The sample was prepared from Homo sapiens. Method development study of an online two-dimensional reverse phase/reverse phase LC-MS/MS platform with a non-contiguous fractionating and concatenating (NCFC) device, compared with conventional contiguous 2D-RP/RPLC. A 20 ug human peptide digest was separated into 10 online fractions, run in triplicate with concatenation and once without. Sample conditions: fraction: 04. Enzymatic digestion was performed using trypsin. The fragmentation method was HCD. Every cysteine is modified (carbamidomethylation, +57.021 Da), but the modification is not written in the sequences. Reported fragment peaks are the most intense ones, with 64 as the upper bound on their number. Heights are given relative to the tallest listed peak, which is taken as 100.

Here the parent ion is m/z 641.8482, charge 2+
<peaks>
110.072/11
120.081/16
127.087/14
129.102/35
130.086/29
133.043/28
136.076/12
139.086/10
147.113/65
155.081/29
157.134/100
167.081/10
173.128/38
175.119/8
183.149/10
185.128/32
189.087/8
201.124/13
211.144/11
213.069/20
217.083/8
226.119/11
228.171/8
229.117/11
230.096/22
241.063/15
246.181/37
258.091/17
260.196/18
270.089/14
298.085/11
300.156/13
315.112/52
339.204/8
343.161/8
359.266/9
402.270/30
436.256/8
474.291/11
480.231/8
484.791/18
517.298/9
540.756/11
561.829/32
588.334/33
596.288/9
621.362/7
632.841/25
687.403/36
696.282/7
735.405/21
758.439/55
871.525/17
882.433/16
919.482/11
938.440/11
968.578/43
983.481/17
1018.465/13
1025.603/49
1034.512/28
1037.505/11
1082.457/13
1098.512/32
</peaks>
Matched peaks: 147.113 y1 | 246.181 y2 | 402.270 y4 | 517.298 y5 | 588.334 y6 | 687.403 y7 | 758.439 y8 | 871.525 y9 | 968.578 y10 | 484.791 y10++ | 1025.603 y11 | 561.829 y12++ | 258.091 b2 | 315.112 b3 | 596.288 b6 | 938.440 b10 | 1037.505 b11 | 129.102 y1-H2O | 130.086 y1-NH3 | 228.171 y2-H2O | 133.043 a1 | 230.096 a2 | 632.841 precursor-H2O++ | 127.087 internal PG-CO | 155.081 internal PG | 157.134 internal LA-CO | 183.149 internal PL-CO | 185.128 internal LA | 211.144 internal PL | 339.204 internal GPLA | 343.161 internal VAN(+0.98)G | 436.256 internal PGPLA
Rank 1: CPGPLAVAN(+0.98)GVVK
Posterior probability: 0.99
Other possibilities: n/a
Formula: C56H95N15O17S | Precursor mass error: +5.2 ppm | Matched intensity: 66% | From protein: SEC23-interacting protein (SEC23IP, Q9Y6Y8) | Position in protein: 604-616 | Observed mass: 1281.682 Da | Residues whose order the peaks leave open: none